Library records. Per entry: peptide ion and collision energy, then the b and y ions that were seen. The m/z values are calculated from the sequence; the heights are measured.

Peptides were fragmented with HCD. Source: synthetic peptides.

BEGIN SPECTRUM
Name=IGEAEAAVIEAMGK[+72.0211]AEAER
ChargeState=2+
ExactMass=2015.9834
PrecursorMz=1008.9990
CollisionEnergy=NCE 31
       mz         I annotation
=============================
  171.113       117        b2
  175.119       305        y1
  300.155       284        b3
  371.193       389        b4
  375.199       105        y3
  504.241       210        y4
  571.272       154        b6
  575.278        63        y5
  642.309       455        b7
  688.348        26     y12^2
  741.378       264        b8
  832.416       588        y7
  854.462       112        b9
  963.456       999        y8
 1034.494       288        y9
 1163.536       333       y10
 1185.582       138       b12
 1276.620       800       y11
 1375.689       413       y12
 1446.726        74       y13
 1517.763       139       y14
 1646.805        45       y15
END SPECTRUM

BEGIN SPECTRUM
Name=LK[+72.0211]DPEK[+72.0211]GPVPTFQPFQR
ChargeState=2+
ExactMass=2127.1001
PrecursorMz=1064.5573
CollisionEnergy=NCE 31
       mz         I annotation
=============================
  175.119       555        y1
  303.178       145        y2
  314.207       235        b2
  429.234       494        b3
  510.767        78      y8^2
  547.299       494        y4
  603.324        32     b10^2
  608.827        59     y10^2
  655.330        48        b5
  675.357       192        y5
  822.426        54        y6
  850.444       219     y14^2
  855.446       345        b6
  907.957        81     y15^2
  913.472        53     b15^2
  923.473        43        y7
 1020.526       999        y8
 1108.589       145        b9
 1216.647       133       y10
 1273.669       542       y11
 1453.757         8       b12
 1473.785       386       y12
 1602.828        12       y13
 1814.907        28       y15
END SPECTRUM

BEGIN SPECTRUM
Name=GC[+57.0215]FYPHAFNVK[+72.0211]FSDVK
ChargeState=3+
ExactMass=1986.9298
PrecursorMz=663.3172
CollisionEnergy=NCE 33
       mz         I annotation
=============================
  147.113       942        y1
  246.181       866        y2
  361.208       111        y3
  448.240       301        y4
  595.309       561        y5
  682.354       481     y11^2
  730.880       999     y12^2
  795.425       491        y6
  812.412       198     y13^2
  885.946        99     y14^2
  894.493       234        y7
 1008.536       286        y8
 1155.604       571        y9
 1226.642       567       y10
 1363.700       158       y11
 1460.753       160       y12
END SPECTRUM